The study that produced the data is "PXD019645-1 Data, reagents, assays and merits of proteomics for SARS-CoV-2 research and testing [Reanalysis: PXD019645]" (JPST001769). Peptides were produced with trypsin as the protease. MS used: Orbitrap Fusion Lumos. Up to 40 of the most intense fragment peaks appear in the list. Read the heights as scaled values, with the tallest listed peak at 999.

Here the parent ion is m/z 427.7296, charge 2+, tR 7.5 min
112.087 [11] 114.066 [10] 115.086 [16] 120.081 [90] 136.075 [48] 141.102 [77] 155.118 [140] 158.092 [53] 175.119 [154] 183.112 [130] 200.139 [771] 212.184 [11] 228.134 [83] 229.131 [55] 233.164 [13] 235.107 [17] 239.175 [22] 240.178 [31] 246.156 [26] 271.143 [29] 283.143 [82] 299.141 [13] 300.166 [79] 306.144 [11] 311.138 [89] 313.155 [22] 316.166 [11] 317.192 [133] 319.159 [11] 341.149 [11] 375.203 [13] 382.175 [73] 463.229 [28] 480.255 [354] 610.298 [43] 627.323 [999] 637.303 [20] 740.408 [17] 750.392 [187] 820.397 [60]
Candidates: {"NIFYAAR": 0.99}
Modified residues: none
Theoretical neutral mass: 853.4446 Da
Precursor mass error: +0.0 ppm
Explained intensity: 80%
Peak annotations: 175.119 = y1+ | 246.156 = y2+ | 317.192 = y3+ | 480.255 = y4+ | 627.323 = y5+ | 740.408 = y6+ | 228.134 = b2+ | 375.203 = b3+ | 158.092 = y1-NH3+ | 229.131 = y2-NH3+ | 300.166 = y3-NH3+ | 463.229 = y4-NH3+ | 610.298 = y5-NH3+ | 200.139 = a2+ | 235.107 = internal YA | 283.143 = internal FY-CO | 306.144 = internal YAA | 311.138 = internal FY | 382.175 = internal FYA | 112.087 = imm(R-NH3) | 120.081 = imm(F) | 136.075 = imm(Y)